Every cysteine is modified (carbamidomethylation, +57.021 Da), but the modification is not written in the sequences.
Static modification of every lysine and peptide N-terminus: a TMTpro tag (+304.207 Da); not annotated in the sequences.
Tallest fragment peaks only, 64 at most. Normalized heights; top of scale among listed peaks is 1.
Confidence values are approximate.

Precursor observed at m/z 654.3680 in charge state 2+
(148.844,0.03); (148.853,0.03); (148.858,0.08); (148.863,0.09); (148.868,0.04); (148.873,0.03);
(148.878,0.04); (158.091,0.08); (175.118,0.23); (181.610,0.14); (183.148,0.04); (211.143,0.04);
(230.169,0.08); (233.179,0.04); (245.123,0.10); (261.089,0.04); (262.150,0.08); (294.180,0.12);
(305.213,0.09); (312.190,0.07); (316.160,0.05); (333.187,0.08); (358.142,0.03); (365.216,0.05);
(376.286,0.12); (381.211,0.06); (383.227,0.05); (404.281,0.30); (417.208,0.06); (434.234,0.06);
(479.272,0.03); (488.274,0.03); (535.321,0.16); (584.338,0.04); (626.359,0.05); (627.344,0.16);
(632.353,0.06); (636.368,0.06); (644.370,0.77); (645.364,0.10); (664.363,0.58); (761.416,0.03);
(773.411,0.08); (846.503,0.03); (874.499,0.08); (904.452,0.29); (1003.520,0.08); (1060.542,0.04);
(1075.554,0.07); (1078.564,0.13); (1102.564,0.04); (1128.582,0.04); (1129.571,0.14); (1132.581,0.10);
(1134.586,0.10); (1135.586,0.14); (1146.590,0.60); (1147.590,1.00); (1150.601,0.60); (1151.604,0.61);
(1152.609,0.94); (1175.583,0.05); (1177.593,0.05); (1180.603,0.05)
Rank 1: VMEPLTASR
Chance of being right: 0.99
PTMs: only the fixed ones
Precursor mass error: -1.9 ppm
Share of listed intensity explained: 40%
Backbone bonds with an ion: 8 of 8
From protein: Suppressor of SWI4 1 homolog (PPAN, Q9NQ55)
Residues: 53-61
Protein's organism: Homo sapiens
Measured neutral mass: 1306.721 Da
Order not shown by the fragments: none
Peaks accounted for:
- y1+ +R, 175.118
- y2+ +S, 262.150
- y3+ +A, 333.187
- y4+ +T, 434.234
- y6+ +PL, 644.370
- y7+ +E, 773.411
- y8+ +M, 904.452
- b1+ +V, 404.281
- b2+ +M, 535.321
- b3+ +E, 664.363
- b4+ +P, 761.416
- b5+ +L, 874.499
- y1-NH3+, 158.091
- y2-NH3+, 245.123
- y3-NH3+, 316.160
- y4-NH3+, 417.208
- y6-H2O+, 626.359
- y6-NH3+, 627.344
- a1+, 376.286
- a3+, 636.368
- a5+, 846.503
- precursor-H2O++, 645.364
- internal PLT-H2O, 294.180
- internal PLT, 312.190
- internal MEP, 358.142
- internal PLTA, 383.227
- tag ion, 305.213

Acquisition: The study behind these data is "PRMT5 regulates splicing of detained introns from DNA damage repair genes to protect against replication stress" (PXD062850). Species of origin: Homo sapiens. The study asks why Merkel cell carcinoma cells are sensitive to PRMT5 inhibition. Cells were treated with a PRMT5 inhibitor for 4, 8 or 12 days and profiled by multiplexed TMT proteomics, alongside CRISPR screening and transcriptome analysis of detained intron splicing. Recorded for this sample: material: Merkel cell carcinoma cells. Digestion enzyme: trypsin. For these measurements the instrument was Orbitrap Eclipse and fragmentation was done by HCD.